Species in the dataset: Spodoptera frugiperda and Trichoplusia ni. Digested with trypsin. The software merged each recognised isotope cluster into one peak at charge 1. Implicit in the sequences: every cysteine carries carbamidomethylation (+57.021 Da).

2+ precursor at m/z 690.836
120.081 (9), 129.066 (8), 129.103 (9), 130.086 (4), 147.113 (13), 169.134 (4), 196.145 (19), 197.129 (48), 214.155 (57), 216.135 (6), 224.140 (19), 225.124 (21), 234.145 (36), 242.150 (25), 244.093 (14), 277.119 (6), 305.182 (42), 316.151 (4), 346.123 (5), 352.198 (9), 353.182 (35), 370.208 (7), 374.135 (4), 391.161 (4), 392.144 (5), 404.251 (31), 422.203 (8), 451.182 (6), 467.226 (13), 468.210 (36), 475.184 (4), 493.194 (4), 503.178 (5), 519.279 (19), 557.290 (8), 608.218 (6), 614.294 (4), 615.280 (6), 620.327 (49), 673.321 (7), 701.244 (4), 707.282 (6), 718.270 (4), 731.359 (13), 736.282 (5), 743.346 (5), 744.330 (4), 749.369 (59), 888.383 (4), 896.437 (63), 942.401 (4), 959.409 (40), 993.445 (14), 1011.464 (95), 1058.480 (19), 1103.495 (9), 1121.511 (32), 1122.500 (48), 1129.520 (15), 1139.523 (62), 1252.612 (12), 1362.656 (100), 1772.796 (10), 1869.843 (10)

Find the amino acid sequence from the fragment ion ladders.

For the precursor at m/z 690.836 in charge state 2+, the neutral mass is 1379.657 Da.

y series, C-terminal residue first, counted from water plus a proton (19.018):
y1 147.113: +128.095 = K
y2 234.145: +87.032 = S
y3 305.182: +71.037 = A
y4 404.251: +99.069 = V
y5 519.279: +115.028 = D
y6 620.327: +101.048 = T
y7 749.369: +129.042 = E
y8 896.437: +147.068 = F
y9 1011.464: +115.027 = D
y10 1139.523: +128.059 = Q
y11 1252.612: +113.089 = L/I
From the final y ion to the whole peptide (MH+): 128.05 = Q

Series: b; read from: N-terminus; start: a proton (1.007):
b2 242.150: +241.143 = a gap that fits L/I + Q (order open)
b3 370.208: +128.058 = Q

Peptide match QLQDFETDVASK; calc. mass 1379.657 Da. Caveat: nothing in these steps tells L from I.

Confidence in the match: near certain
Identified fragments: 120.081 [immonium F] | 129.103 [y1-H2O+] | 130.086 [y1-NH3+] | 147.113 [y1+] | 214.155 [a2+] | 216.135 [y2-H2O+] | 224.140 [b2-H2O+] | 225.124 [b2-NH3+] | 234.145 [y2+] | 242.150 [b2+] | 244.093 [int QD] | 277.119 [int FE] | 305.182 [y3+] | 316.151 [int TDV] | 346.123 [int ETD] | 352.198 [b3-H2O+] | 353.182 [b3-NH3+] | 370.208 [b3+] | 374.135 [int DFE-H2O] | 391.161 [int QDF] | 392.144 [int DFE] | 404.251 [y4+] | 467.226 [b4-H2O+] | 468.210 [b4-NH3+] | 493.194 [int DFET] | 519.279 [y5+] | 614.294 [b5-H2O+] | 615.280 [b5-NH3+] | 620.327 [y6+] | 731.359 [y7-H2O+] | 749.369 [y7+] | 896.437 [y8+] | 959.409 [b8-H2O+] | 993.445 [y9-H2O+] | 1011.464 [y9+] | 1058.480 [b9-H2O+] | 1121.511 [y10-H2O+] | 1122.500 [y10-NH3+] | 1129.520 [b10-H2O+] | 1139.523 [y10+] | 1252.612 [y11+]